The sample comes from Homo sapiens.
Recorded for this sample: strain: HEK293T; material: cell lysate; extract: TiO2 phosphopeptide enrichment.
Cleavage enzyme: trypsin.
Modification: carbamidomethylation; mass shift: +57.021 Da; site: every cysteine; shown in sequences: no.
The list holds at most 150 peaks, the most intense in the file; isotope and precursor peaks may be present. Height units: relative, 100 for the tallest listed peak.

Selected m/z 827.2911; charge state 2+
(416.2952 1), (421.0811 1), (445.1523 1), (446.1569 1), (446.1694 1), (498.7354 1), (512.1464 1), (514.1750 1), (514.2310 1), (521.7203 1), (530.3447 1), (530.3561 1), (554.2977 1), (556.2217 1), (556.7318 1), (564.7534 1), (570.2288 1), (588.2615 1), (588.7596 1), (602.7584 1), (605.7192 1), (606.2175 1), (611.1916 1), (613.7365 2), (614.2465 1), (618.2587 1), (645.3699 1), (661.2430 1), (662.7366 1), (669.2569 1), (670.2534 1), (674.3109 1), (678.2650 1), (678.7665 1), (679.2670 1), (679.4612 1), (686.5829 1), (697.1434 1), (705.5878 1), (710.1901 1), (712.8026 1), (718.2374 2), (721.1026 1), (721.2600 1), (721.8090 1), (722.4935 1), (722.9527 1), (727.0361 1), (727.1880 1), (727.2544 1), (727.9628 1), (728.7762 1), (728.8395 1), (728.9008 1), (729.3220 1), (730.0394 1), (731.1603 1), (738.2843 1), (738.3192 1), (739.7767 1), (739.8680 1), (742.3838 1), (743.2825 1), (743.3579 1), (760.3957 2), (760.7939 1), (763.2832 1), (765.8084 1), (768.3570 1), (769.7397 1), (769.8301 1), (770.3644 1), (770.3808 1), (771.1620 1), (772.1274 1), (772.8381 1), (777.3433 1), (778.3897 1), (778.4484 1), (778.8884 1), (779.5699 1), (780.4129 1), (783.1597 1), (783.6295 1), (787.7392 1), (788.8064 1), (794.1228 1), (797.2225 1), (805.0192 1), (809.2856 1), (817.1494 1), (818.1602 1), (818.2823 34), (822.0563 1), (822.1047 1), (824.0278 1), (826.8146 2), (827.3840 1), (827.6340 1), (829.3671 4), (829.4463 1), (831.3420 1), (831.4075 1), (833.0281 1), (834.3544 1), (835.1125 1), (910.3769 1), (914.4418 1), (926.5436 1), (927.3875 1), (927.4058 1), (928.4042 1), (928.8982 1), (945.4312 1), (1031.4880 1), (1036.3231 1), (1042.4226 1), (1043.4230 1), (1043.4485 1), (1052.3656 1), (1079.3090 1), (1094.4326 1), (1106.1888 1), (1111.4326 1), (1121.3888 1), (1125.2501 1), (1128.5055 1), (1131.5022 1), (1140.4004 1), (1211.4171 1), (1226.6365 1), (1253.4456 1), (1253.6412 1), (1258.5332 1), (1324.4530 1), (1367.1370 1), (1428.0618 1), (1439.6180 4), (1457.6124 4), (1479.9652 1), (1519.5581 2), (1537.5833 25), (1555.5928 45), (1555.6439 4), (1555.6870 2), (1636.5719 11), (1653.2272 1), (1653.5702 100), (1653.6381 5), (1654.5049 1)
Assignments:
416.2952,y3 +IKR
530.3447,y4 +N
645.3699,y5 +D
760.3957,y6 +D
927.3875,y7 +S(ph)
1042.4226,y8 +D
521.7203,y8 2+
1324.4530,y10 +DS(ph)
662.7366,y10 2+
727.2544,y11 2+ +E
445.1523,b4
727.1880,b6 +S(ph)D
742.3838,y6-H2O
743.3579,y6-NH3
910.3769,y7-NH3
1111.4326,y9-H3PO4
556.2217,y9-H3PO4 2+
613.7365,y10-H3PO4 2+
678.2650,y11-H3PO4 2+
718.2374,y11-H2O 2+
514.1750,b5-H3PO4
818.2823,prec-H2O 2+
1653.5702,prec
678.7665,y11-H3PO4 2+ isotope
1043.4230,y8 isotope
Putative peptide: EAEDS(ph)DS(ph)DDNIKR
Match confidence: probable, 90%
Runners-up: nothing close
PTMs: phosphorylation on S5 and phosphorylation on S7; Molecular formula: C57H94N18O35P2; Cleavages seen: 9 of 12; Organism: Homo sapiens; Measured neutral mass: 1652.568 Da